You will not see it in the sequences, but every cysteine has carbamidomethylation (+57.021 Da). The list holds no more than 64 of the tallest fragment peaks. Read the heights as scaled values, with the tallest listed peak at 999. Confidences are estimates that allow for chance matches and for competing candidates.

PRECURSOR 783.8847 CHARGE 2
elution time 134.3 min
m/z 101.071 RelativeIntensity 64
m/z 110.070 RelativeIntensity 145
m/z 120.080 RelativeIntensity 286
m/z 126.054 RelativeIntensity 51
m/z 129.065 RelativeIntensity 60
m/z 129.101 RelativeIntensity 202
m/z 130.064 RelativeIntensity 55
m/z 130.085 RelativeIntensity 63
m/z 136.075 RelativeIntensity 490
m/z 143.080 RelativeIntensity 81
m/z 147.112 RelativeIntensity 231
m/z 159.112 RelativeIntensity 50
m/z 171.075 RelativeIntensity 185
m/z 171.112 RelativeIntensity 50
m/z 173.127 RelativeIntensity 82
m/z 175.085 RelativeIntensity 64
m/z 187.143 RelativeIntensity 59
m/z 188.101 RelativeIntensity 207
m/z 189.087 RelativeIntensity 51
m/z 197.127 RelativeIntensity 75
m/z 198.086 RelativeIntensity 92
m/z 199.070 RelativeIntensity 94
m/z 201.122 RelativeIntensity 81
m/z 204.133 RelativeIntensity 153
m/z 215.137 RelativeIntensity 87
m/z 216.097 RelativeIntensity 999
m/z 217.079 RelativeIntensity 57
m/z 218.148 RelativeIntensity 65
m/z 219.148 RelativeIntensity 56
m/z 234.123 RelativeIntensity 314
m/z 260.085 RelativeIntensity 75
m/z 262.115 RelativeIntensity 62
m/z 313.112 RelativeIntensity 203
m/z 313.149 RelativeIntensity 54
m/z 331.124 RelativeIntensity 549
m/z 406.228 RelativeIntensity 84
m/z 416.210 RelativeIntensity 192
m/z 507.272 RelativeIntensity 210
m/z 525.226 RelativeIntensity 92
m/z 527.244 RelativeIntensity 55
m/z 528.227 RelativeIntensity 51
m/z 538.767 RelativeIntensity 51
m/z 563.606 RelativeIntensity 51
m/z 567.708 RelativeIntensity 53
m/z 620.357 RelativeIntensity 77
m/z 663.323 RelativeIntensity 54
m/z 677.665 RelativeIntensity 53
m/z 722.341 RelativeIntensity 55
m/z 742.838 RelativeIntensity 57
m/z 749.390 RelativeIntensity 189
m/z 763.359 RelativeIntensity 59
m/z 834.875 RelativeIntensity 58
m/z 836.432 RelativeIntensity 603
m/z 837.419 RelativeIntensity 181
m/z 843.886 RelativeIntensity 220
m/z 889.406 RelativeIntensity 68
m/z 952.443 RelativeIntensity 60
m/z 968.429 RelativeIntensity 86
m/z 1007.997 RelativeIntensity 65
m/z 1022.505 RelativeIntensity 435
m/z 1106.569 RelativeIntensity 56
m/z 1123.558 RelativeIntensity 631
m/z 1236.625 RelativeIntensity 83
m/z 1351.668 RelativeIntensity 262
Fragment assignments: 147.112 = y1; 218.148 = y2; 406.228 = y4; 507.272 = y5; 620.357 = y6; 749.390 = y7; 836.432 = y8; 1022.505 = y9; 1123.558 = y10; 1236.625 = y11; 1351.668 = y12; 216.097 = b2; 331.124 = b3; 129.101 = y1-H2O; 130.085 = y1-NH3; 201.122 = y2-NH3; 198.086 = b2-H2O; 199.070 = b2-NH3; 313.112 = b3-H2O; 527.244 = b5-H2O; 528.227 = b5-NH3; 188.101 = a2; 171.075 = internal TS-H2O; 187.143 = internal IT-CO; 189.087 = internal TS; 197.127 = internal IT-H2O; 215.137 = internal IT; 217.079 = internal TD
Peptide call: NTDITWSELTSTAK, 99%
PTMs: none; Formula: C67H107N17O26; Precursor error: -1.6 ppm; Bonds covered: 11 of 13; Protein match: Magnesium transporter NIPA3 (NIPAL1, Q6NVV3); Location: 359-372; Species: Homo sapiens; Measured neutral mass: 1565.755 Da; Order not shown by the fragments: N1-T2, S11-T12

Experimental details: The sample was sourced from Homo sapiens. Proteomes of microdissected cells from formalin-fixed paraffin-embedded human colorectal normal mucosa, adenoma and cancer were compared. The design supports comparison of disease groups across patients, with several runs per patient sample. Sample conditions: material: colorectal tissue, microdissected cells (FFPE); clinical group: adenoma. Proteolytic enzyme: trypsin. The spectra were recorded with HCD fragmentation.